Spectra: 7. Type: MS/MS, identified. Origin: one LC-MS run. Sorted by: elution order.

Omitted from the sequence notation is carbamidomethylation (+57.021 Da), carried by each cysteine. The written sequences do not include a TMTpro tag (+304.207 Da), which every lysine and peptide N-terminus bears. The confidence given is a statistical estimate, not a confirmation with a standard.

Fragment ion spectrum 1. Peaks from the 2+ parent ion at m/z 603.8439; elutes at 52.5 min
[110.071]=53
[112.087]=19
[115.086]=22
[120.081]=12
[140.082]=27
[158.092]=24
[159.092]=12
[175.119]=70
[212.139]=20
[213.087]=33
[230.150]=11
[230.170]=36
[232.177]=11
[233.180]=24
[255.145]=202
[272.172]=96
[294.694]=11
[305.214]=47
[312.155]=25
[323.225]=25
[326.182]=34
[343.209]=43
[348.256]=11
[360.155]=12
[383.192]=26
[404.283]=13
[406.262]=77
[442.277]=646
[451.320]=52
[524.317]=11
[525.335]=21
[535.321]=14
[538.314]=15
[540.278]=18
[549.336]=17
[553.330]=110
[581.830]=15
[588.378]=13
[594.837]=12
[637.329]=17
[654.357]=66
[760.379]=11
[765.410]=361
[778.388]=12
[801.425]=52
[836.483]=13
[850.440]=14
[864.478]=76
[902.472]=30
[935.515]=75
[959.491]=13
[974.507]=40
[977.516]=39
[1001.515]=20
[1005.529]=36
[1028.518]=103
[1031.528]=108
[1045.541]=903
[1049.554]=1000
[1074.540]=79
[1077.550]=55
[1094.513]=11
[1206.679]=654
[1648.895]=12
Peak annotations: 175.119 y(1)+ +R | 272.172 y(2)+ +P | 343.209 y(3)+ +A | 442.277 y(4)+ +V | 654.357 y(6)+ +PD | 801.425 y(7)+ +F | 406.262 b(1)+ +T | 553.330 b(2)+ +F | 765.410 b(4)+ +PD | 864.478 b(5)+ +V | 935.515 b(6)+ +A | 158.092 y(1)-NH3+ | 255.145 y(2)-NH3+ | 326.182 y(3)-NH3+ | 540.278 y(5)-NH3+ | 637.329 y(6)-NH3+ | 535.321 b(2)-H2O+ | 525.335 a(2)+ | 836.483 a(5)+ | 594.837 parent-H2O++ | 1206.679 parent+ | 312.155 internal PDV | 360.155 internal FPD | 383.192 internal PDVA | 112.087 imm. R-NH3 | 120.081 imm. F | 305.214 tag ion
Peptide candidates:
1) TFPDVAPR (confidence 99%)
Modifications: only the fixed ones; Protein's organism: Rattus norvegicus

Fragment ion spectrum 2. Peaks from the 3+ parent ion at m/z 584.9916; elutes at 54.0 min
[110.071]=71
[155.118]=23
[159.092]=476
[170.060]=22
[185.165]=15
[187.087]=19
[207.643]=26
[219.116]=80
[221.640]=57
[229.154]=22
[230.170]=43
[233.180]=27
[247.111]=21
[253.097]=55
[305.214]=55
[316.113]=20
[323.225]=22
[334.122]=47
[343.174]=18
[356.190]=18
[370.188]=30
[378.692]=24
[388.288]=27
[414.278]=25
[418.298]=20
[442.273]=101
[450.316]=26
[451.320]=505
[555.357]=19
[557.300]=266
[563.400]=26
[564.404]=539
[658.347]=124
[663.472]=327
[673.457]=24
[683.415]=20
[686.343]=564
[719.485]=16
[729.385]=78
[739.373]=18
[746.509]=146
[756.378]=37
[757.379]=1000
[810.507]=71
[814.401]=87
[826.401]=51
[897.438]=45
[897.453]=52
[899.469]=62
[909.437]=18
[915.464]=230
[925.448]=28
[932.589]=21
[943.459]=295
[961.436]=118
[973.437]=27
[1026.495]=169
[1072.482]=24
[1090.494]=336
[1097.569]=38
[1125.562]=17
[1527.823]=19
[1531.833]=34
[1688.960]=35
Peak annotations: 451.320 y(1)+ +K | 564.404 y(2)+ +L | 663.472 y(3)+ +V | 810.507 y(4)+ +M(ox) | 442.273 b(1)+ +H | 221.640 b(1)++ | 557.300 b(2)+ +D | 686.343 b(3)+ +E | 757.379 b(4)+ +A | 943.459 b(5)+ +W | 1090.494 b(6)+ +M(ox) | 746.509 y(4)-CH4SO+ | 932.589 y(5)-CH4SO+ | 739.373 b(4)-H2O+ | 370.188 b(4)-H2O++ | 925.448 b(5)-H2O+ | 1026.495 b(6)-CH4SO+ | 1072.482 b(6)-H2O+ | 1125.562 b(7)-CH4SO+ | 414.278 a(1)+ | 658.347 a(3)+ | 729.385 a(4)+ | 915.464 a(5)+ | 219.116 internal M(ox)V-CO | 247.111 internal M(ox)V | 316.113 internal DEA | 334.122 internal WM(ox) | 110.071 imm. H | 159.092 imm. W | 305.214 tag ion
Peptide candidates:
1) HDEAWM(ox)VLK (confidence 99%)
Modifications: oxidation on M6; Protein's organism: Rattus norvegicus

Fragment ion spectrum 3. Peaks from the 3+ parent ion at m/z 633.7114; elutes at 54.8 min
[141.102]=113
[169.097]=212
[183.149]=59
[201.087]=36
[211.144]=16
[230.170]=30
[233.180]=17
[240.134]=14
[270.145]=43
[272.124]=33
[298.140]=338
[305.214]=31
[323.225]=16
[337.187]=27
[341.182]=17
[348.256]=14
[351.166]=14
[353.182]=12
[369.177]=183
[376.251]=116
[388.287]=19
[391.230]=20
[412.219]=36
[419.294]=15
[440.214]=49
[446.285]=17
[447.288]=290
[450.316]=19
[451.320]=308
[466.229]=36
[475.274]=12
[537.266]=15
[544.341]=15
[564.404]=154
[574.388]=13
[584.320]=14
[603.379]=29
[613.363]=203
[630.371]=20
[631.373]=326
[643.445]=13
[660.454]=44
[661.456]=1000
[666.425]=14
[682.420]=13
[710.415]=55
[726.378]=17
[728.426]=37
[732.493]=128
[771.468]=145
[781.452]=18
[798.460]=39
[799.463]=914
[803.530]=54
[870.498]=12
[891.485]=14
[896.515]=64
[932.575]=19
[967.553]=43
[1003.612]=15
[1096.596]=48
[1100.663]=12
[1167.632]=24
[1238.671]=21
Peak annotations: 451.320 y(1)+ +K | 564.404 y(2)+ +L | 661.456 y(3)+ +P | 732.493 y(4)+ +A | 803.530 y(5)+ +A | 932.575 y(6)+ +E | 1003.612 y(7)+ +A | 1100.663 y(8)+ +P | 376.251 b(1)+ +A | 447.288 b(2)+ +A | 544.341 b(3)+ +P | 631.373 b(4)+ +S | 728.426 b(5)+ +P | 799.463 b(6)+ +A | 896.515 b(7)+ +P | 967.553 b(8)+ +A | 1096.596 b(9)+ +E | 1167.632 b(10)+ +A | 1238.671 b(11)+ +A | 643.445 y(3)-H2O+ | 613.363 b(4)-H2O+ | 710.415 b(5)-H2O+ | 781.452 b(6)-H2O+ | 348.256 a(1)+ | 419.294 a(2)+ | 603.379 a(4)+ | 771.468 a(6)+ | 141.102 internal AP-CO | 169.097 internal AP | 183.149 internal PL-CO | 201.087 internal AE | 211.144 internal PL | 240.134 internal APA | 272.124 internal AEA | 298.140 internal PAE | 337.187 internal PAPA | 353.182 internal APSP | 369.177 internal APAE | 440.214 internal PAEAA | 466.229 internal PAPAE | 537.266 internal PAPAEA | 305.214 tag ion
Peptide candidates:
1) AAPSPAPAEAAPLK (confidence 99%)
Modifications: only the fixed ones; Protein's organism: Rattus norvegicus

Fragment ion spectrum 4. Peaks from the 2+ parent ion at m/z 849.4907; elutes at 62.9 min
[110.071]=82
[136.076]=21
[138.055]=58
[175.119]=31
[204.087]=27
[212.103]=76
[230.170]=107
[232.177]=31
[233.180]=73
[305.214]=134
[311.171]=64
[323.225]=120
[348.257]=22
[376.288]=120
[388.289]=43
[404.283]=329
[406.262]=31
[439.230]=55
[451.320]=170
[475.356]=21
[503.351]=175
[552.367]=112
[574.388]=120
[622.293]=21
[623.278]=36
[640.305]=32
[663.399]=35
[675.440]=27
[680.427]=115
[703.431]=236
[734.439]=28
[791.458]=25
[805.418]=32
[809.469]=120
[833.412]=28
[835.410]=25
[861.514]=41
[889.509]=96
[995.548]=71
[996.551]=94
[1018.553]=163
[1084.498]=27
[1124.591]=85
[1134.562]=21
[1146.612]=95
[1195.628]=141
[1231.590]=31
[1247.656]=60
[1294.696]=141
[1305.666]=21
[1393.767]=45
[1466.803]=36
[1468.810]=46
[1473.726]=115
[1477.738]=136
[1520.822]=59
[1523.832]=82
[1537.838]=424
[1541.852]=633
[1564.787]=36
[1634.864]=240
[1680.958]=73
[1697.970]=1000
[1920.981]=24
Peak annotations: 451.320 y(1)+ +K | 552.367 y(2)+ +T | 680.427 y(3)+ +Q | 809.469 y(4)+ +E | 995.548 y(5)+ +W | 1124.591 y(6)+ +E | 1195.628 y(7)+ +A | 1294.696 y(8)+ +V | 404.283 b(1)+ +V | 503.351 b(2)+ +V | 574.388 b(3)+ +A | 703.431 b(4)+ +E | 889.509 b(5)+ +W | 1018.553 b(6)+ +E | 1146.612 b(7)+ +Q | 1247.656 b(8)+ +T | 663.399 y(3)-NH3+ | 791.458 y(4)-H2O+ | 376.288 a(1)+ | 475.356 a(2)+ | 675.440 a(4)+ | 861.514 a(5)+ | 1697.970 parent+ | 305.214 tag ion
Peptide candidates:
1) VVAEWEQTK (confidence 99%)
Modifications: only the fixed ones

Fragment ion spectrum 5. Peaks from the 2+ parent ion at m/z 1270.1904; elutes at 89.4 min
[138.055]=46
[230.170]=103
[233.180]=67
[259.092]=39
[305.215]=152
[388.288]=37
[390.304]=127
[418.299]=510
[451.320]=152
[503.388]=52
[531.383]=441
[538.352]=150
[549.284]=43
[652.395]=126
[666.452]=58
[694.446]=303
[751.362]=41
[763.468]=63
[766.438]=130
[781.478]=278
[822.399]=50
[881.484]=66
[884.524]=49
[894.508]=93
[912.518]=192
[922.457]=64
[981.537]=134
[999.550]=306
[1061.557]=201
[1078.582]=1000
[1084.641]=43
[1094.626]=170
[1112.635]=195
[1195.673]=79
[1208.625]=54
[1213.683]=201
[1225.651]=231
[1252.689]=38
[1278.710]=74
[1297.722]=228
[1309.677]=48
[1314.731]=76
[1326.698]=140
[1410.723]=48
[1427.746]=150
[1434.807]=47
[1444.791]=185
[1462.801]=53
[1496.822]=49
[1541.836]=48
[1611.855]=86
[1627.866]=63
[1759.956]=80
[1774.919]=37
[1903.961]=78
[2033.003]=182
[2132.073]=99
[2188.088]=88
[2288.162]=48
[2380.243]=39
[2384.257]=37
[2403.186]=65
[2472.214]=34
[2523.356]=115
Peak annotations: 451.320 y(1)+ +K | 538.352 y(2)+ +S | 652.395 y(3)+ +N | 766.438 y(4)+ +N | 981.537 y(6)+ +TN | 1078.582 y(7)+ +P | 1225.651 y(8)+ +F | 1326.698 y(9)+ +T | 1427.746 y(10)+ +T | 1627.866 y(12)+ +SL | 418.299 b(1)+ +L | 531.383 b(2)+ +I | 694.446 b(3)+ +Y | 781.478 b(4)+ +S | 912.518 b(5)+ +M | 999.550 b(6)+ +S | 1112.635 b(7)+ +L | 1213.683 b(8)+ +T | 1314.731 b(9)+ +T | 1208.625 y(8)-NH3+ | 1309.677 y(9)-NH3+ | 1410.723 y(10)-NH3+ | 763.468 b(4)-H2O+ | 894.508 b(5)-H2O+ | 1094.626 b(7)-H2O+ | 1195.673 b(8)-H2O+ | 390.304 a(1)+ | 503.388 a(2)+ | 666.452 a(3)+ | 884.524 a(5)+ | 1084.641 a(7)+ | 305.215 tag ion
Peptide candidates:
1) LIYSMSLTTFPTNNNSK (confidence 99%)
Modifications: only the fixed ones; Protein's organism: Rattus norvegicus

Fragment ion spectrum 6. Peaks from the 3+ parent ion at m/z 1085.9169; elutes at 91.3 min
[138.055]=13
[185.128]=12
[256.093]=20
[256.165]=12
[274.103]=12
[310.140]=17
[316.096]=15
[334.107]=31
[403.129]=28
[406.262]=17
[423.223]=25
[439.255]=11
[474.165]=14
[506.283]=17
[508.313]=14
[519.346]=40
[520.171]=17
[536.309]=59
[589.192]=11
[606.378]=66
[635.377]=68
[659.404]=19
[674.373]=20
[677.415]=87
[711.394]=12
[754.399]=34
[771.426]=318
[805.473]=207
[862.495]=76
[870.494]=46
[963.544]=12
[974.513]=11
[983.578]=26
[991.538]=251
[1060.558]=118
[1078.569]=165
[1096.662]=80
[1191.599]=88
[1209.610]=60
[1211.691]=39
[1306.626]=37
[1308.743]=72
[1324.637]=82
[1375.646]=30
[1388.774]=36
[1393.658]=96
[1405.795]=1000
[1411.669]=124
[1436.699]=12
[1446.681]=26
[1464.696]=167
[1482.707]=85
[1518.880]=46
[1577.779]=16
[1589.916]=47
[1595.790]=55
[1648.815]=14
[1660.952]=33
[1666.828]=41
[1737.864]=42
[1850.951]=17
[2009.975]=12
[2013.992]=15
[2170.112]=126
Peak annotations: 506.283 y(4)+ | 674.373 y(6)+ +PA | 771.426 y(7)+ +P | 870.494 y(8)+ +V | 983.578 y(9)+ +L | 1096.662 y(10)+ +L | 1211.691 y(11)+ +D | 1308.743 y(12)+ +P | 1405.795 y(13)+ +P | 1518.880 y(14)+ +I | 1589.916 y(15)+ +A | 1660.952 y(16)+ +A | 406.262 b(1)+ +T | 519.346 b(2)+ +L | 606.378 b(3)+ +S | 677.415 b(4)+ +A | 805.473 b(5)+ +Q | 862.495 b(6)+ +G | 991.538 b(7)+ +E | 1078.569 b(8)+ +S | 1209.610 b(9)+ +M | 1324.637 b(10)+ +D | 1411.669 b(11)+ +S | 1482.707 b(12)+ +A | 1595.790 b(13)+ +L | 1666.828 b(14)+ +A | 1737.864 b(15)+ +A | 1850.951 b(16)+ +I | 754.399 y(7)-NH3+ | 1388.774 y(13)-NH3+ | 659.404 b(4)-H2O+ | 974.513 b(7)-NH3+ | 1060.558 b(8)-H2O+ | 1191.599 b(9)-H2O+ | 1306.626 b(10)-H2O+ | 1393.658 b(11)-H2O+ | 1464.696 b(12)-H2O+ | 1577.779 b(13)-H2O+ | 1648.815 b(14)-H2O+ | 963.544 a(7)+ | 185.128 internal AL | 256.093 internal GES-H2O | 256.165 internal ALA | 274.103 internal GES | 310.140 internal PPD | 316.096 internal SMD-H2O | 334.107 internal SMD | 423.223 internal IPPD | 439.255 internal PDLL | 536.309 internal PPDLL | 635.377 internal PPDLLV
Peptide candidates:
1) TLSAQGESMDSALAAIPPDLLVPPAPHPR (confidence 99%)
Modifications: only the fixed ones; Protein's organism: Rattus norvegicus

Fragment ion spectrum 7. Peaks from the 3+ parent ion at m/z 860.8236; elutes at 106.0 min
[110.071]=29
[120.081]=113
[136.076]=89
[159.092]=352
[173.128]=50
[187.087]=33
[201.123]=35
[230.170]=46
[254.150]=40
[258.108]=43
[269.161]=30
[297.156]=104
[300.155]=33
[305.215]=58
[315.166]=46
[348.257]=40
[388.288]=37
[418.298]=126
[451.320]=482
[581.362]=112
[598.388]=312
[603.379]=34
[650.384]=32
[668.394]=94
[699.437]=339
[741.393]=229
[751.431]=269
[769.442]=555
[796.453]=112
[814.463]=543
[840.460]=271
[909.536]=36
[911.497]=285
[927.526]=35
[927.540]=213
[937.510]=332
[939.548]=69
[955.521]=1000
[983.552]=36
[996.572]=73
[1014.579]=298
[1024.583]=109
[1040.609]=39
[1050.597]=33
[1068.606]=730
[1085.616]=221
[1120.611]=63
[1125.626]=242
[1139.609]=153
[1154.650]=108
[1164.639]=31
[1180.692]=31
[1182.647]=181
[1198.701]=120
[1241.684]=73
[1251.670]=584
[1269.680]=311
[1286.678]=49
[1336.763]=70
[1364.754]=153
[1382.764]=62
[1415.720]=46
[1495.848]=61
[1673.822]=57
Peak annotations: 451.320 y(1)+ +K | 598.388 y(2)+ +F | 699.437 y(3)+ +T | 814.463 y(4)+ +D | 927.540 y(5)+ +L | 1014.579 y(6)+ +S | 1085.616 y(7)+ +A | 1198.701 y(8)+ +L | 418.298 b(1)+ +L | 581.362 b(2)+ +Y | 668.394 b(3)+ +S | 769.442 b(4)+ +T | 955.521 b(5)+ +W | 1068.606 b(6)+ +I | 1125.626 b(7)+ +G | 1182.647 b(8)+ +G | 1269.680 b(9)+ +S | 1382.764 b(10)+ +I | 1495.848 b(11)+ +L | 796.453 y(4)-H2O+ | 909.536 y(5)-H2O+ | 996.572 y(6)-H2O+ | 1180.692 y(8)-H2O+ | 650.384 b(3)-H2O+ | 751.431 b(4)-H2O+ | 937.510 b(5)-H2O+ | 1050.597 b(6)-H2O+ | 1164.639 b(8)-H2O+ | 1251.670 b(9)-H2O+ | 1364.754 b(10)-H2O+ | 927.526 a(5)+ | 1040.609 a(6)+ | 1154.650 a(8)+ | 1241.684 a(9)+ | 173.128 internal SI-CO | 201.123 internal SI | 315.166 internal IGGS | 120.081 imm. F | 136.076 imm. Y | 159.092 imm. W | 305.215 tag ion
Peptide candidates:
1) LYSTWIGGSILASLDTFK (confidence 99%)
Modifications: only the fixed ones

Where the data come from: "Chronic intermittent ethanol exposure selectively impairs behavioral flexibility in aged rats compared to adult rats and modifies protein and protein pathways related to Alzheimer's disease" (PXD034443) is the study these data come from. The specimen is from Rattus norvegicus. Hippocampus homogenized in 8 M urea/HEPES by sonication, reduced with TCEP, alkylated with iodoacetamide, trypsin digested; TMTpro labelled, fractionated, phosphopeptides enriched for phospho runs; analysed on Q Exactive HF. Recorded for this sample: material: hippocampus; time: aged (70 weeks old at start); tmt mix: ethanol gavage and water gavage rats; fraction: 2. Digestion: trypsin. The instrument in this experiment was Q Exactive HF.